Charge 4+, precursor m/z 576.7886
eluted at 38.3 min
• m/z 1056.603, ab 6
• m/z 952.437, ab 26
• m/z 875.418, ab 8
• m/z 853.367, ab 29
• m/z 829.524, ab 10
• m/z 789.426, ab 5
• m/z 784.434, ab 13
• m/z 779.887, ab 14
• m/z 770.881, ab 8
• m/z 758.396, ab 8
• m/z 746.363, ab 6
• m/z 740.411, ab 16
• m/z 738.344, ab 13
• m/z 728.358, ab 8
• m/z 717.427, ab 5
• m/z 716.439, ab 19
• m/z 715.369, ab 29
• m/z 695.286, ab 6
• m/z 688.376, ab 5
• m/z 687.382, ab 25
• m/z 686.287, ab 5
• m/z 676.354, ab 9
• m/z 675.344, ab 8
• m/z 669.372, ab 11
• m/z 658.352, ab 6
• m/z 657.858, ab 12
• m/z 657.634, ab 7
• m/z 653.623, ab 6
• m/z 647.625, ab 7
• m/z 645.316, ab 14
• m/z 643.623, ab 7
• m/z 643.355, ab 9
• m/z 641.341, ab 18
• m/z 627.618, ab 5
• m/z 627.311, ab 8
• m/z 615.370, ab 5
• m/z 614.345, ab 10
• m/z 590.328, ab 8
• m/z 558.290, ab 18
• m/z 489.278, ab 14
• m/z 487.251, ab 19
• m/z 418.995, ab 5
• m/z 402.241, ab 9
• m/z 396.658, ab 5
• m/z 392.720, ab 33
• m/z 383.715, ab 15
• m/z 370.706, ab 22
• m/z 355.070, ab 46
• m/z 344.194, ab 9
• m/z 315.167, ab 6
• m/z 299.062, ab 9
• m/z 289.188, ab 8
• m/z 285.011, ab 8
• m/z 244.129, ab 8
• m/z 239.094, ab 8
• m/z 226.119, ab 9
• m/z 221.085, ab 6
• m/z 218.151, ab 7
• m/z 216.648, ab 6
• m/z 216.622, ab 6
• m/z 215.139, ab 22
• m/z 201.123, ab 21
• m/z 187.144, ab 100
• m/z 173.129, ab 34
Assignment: KDSGVASTEDSSSSHITAAALAAK
Est. probability: 99%
PTMs: none
Calculated mass: 2303.1241 Da
Error: +0.5 ppm
Share of listed intensity explained: 28%
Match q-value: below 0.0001
Taxon: Mus musculus
Neutral mass: 2303.125 Da
Stretches of unproven order: K1-D2, S3-V5, S12-H15, A18-L21, A23-K24
What each peak is: 201.123 y2-NH3, 218.151 y2, 226.119 b2-H2O, 244.129 b2, 289.188 y3, 315.167 int(SGVA), 487.251 b5, 558.290 b6, 614.345 y13²⁺, 615.370 y7, 627.311 b7-H2O, 645.316 b7, 657.858 y14²⁺, 715.369 y15²⁺, 716.439 y8, 728.358 b8-H2O, 746.363 b8, 770.881 y16-H2O²⁺, 779.887 y16²⁺, 829.524 y9, 875.418 b9

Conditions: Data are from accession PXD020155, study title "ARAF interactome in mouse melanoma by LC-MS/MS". The biological source of the sample is Mus musculus. The sample: strain: NRAS-mutated mouse melanoma cells; material: cultured melanoma cells; medium: HAM F-12 with 10% fetal bovine serum; extract: anti-ARAF immunoprecipitation, on-bead tryptic digest. Digestion enzyme: trypsin. For these measurements the instrument was Q Exactive HF-X and fragmentation was done by HCD.